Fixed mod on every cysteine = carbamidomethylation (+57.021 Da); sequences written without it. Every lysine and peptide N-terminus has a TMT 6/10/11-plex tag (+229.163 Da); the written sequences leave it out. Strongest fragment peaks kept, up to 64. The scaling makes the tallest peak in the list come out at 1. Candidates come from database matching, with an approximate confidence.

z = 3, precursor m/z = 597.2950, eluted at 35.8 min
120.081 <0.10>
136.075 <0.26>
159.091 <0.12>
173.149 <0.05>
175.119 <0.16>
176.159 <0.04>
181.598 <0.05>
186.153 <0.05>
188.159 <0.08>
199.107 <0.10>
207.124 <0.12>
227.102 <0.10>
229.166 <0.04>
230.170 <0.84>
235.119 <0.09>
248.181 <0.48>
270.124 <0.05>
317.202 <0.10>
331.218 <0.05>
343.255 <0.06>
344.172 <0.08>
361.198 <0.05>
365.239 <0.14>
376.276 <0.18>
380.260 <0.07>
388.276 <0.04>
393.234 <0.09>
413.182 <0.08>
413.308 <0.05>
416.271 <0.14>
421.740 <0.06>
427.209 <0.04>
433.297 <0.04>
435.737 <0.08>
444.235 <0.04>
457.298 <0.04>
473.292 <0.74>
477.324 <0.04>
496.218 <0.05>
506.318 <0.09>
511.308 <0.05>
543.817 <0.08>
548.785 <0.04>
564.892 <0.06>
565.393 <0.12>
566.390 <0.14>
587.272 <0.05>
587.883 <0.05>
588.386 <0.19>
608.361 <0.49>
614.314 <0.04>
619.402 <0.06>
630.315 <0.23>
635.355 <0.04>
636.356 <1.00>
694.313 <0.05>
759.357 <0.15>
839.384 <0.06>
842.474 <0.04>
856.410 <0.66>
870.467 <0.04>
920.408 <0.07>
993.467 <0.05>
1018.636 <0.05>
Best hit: SVGYPHPEWM(ox)WR
Match confidence: confident
Could also be: none found
Formula: C81[13C]4H117N20[15N]O20S | Backbone bonds with an ion: 8 of 11 | Species: Rattus norvegicus | Precursor neutral mass: 1788.863 Da
Fragment matches:
175.119: y_1
361.198: y_2
694.313: y_4
920.408: y_6
317.202: b_1
416.271: b_2
473.292: b_3
636.356: b_4
870.467: b_6
435.737: b_6(2+)
548.785: b_8(2+)
344.172: y_2-NH3
444.235: y_3-CH4SO
630.315: y_4-CH4SO
759.357: y_5-CH4SO
856.410: y_6-CH4SO
993.467: y_7-CH4SO
388.276: a_2
608.361: a_4
842.474: a_6
413.182: internal PEW
136.075: immonium Y
159.091: immonium W
230.170: whole tag

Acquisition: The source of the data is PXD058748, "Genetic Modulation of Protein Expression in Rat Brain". Sample species: Rattus norvegicus. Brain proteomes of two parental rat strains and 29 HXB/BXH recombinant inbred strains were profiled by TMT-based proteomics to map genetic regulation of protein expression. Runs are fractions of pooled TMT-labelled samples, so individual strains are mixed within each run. Experimental condition: material: whole brain. Digestion protease: trypsin. Fragment spectra were generated by HCD and measured on Orbitrap Fusion.